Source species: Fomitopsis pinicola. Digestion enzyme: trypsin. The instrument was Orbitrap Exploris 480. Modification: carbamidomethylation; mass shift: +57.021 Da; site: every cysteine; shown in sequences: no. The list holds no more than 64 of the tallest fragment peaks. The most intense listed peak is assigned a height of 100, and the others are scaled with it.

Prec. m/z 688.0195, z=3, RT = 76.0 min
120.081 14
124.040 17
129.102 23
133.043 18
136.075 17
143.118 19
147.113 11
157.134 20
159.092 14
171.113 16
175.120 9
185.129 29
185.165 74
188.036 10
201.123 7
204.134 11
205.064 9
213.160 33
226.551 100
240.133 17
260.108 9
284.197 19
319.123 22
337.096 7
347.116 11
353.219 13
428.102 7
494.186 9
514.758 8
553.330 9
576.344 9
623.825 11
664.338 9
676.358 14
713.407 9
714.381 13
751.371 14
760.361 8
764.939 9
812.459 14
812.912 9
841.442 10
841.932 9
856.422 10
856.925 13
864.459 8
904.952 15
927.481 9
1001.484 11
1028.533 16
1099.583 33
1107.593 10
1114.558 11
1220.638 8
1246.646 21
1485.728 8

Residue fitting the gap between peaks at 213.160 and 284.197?
The step is 71.037; alanine (A) has residue mass 71.037 and matches it.

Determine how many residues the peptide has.
19 residues in total.

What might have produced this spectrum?
1. VLASVCWFATDVHSATLGK (prob. 0.99)

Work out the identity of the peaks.
147.113 is y1+; 204.134 is y2+; 576.344 is y6+; 713.407 is y7+; 812.459 is y8+; 927.481 is y9+; 1028.533 is y10+; 1099.583 is y11+; 1246.646 is y12+; 623.825 is y12++; 213.160 is b2+; 284.197 is b3+; 129.102 is y1-H2O+; 201.123 is y4-NH3++; 353.219 is b4-H2O+; 185.165 is a2+; 494.186 is CWF internal; 120.081 is imm(F); 133.043 is imm(C(cam)); 159.092 is imm(W)

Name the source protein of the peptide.
Dienelactone hydrolase domain-containing protein (FOMPIDRAFT_154233, S8FST8, Fomitopsis schrenkii), residues 147 to 165.

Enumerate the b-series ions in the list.
b2 and b3.

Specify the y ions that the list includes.
y1, y2, y6, y7, y8, y9, y10, y11 and y12.